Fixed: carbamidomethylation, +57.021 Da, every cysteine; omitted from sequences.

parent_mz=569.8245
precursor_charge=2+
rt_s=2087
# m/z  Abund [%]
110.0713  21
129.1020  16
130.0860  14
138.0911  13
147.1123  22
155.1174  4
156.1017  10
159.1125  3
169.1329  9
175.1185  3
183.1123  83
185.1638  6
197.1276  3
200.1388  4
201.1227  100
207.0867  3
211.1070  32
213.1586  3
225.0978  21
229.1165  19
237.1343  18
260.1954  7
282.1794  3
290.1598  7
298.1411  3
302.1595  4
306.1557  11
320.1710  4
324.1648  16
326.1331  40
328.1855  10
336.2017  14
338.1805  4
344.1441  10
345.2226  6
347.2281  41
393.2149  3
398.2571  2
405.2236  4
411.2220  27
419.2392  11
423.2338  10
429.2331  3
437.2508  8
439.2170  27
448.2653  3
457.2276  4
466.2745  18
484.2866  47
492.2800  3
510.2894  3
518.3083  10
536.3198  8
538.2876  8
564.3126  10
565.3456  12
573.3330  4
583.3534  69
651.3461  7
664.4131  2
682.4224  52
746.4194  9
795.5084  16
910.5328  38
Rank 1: EVDLVVHSLK
Confidence in the match: very high
Modified residues: none; Molecular formula: C51H87N13O16; Error: -4.3 ppm; Source protein: Porphobilinogen deaminase (HMBS, P08397); Species: Homo sapiens; Neutral mass: 1137.634 Da
Matched peaks: 147.11 (y1); 260.20 (y2); 347.23 (y3); 484.29 (y4); 583.35 (y5); 682.42 (y6); 795.51 (y7); 398.26 (y7++); 910.53 (y8); 229.12 (b2); 344.14 (b3); 457.23 (b4); 129.10 (y1-H2O); 130.09 (y1-NH3); 466.27 (y4-H2O); 565.35 (y5-H2O); 664.41 (y6-H2O); 211.11 (b2-H2O); 326.13 (b3-H2O); 439.22 (b4-H2O); 538.29 (b5-H2O); 201.12 (a2); 429.23 (a4); 185.16 (internal-LV-CO); 207.09 (internal-HS-H2O); 213.16 (internal-LV); 225.10 (internal-HS); 237.13 (internal-VH); 306.16 (internal-VHS-H2O); 320.17 (internal-HSL-H2O); 324.16 (internal-VHS); 328.19 (internal-VDL); 336.20 (internal-VVH); 338.18 (internal-HSL); 423.23 (internal-VVHS); 437.25 (internal-VHSL); 110.07 (immonium H)

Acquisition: The sample originates from Homo sapiens. Fragmentation by HCD.